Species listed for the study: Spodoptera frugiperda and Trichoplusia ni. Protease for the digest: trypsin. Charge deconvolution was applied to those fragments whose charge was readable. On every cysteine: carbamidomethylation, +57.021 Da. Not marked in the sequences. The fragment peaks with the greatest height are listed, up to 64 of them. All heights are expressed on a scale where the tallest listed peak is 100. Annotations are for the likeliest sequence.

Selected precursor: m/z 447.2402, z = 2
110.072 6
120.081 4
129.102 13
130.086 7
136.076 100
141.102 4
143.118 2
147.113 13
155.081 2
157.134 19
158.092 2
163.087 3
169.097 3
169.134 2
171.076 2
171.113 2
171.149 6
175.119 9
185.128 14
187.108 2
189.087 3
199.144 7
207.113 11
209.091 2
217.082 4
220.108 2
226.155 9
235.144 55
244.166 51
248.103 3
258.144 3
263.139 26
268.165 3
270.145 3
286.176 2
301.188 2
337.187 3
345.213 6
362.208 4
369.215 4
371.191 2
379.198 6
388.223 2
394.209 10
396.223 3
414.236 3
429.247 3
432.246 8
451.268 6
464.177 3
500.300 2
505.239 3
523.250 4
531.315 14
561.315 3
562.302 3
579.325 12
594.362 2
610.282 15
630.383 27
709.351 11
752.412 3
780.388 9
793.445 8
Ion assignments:
y(1)-H2O+: 129.102
y(1)-NH3+: 130.086
y(1)+: 147.113
a(2)+: 157.134
b(2)+: 185.128
y(2)+: 337.187
y(3)+: 394.209
y(4)-H2O+: 505.239
y(4)+: 523.250
y(5)+: 610.282
y(6)+: 709.351
y(7)+: 780.388
Proposed sequence: LAVSEGW[+3.9949]K [0.90]
PTMs: oxidation to kynurenine on W7; Molecular formula: C40H64N10O13; Calculated monoisotopic mass: 892.4654 Da; Error: +0.5 ppm; Intensity explained: 20%; Observed mass: 892.466 Da; Order not shown by the fragments: none